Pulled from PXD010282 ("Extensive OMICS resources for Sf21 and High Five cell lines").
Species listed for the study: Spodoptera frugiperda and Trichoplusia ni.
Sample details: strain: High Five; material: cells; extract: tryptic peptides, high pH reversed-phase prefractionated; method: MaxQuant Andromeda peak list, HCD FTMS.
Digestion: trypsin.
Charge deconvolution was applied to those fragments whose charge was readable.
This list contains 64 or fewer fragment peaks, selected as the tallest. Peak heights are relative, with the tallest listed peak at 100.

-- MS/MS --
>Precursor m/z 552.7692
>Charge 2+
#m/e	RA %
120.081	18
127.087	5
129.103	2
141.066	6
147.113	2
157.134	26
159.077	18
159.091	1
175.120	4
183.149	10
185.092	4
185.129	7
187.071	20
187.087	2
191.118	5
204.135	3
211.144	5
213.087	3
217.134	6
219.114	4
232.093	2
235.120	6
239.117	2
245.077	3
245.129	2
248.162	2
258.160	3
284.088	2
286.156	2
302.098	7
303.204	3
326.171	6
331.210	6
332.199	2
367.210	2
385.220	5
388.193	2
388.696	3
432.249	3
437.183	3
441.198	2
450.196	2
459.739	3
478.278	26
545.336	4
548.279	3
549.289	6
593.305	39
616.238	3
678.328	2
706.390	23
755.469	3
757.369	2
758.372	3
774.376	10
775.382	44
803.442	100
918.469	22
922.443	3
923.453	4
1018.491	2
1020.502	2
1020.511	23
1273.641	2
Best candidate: GEDPLDFGVR
Probability correct: 0.99
Mods: none
Calculated mass: 1103.5247 Da
Bond coverage: 7 of 9
Protein match: Hemolin (LOC113504177, A0A7E5WPS0)
Location: 30-39
Termini: one end was not made by the enzyme
Order not fixed by the main ion series: G1-E2, G8-V9
Peak identities: 120.081 immonium F, 159.077 a2, 175.120 y1, 183.149 internal-PL-CO, 185.092 internal-DP-CO, 187.071 b2, 211.144 internal-PL, 213.087 internal-DP, 245.077 internal-ED, 284.088 b3-H2O, 302.098 b3, 326.171 internal-DPL, 331.210 y3, 441.198 internal-DPLD, 459.739 y8(2+), 478.278 y4, 593.305 y5, 706.390 y6, 803.442 y7, 918.469 y8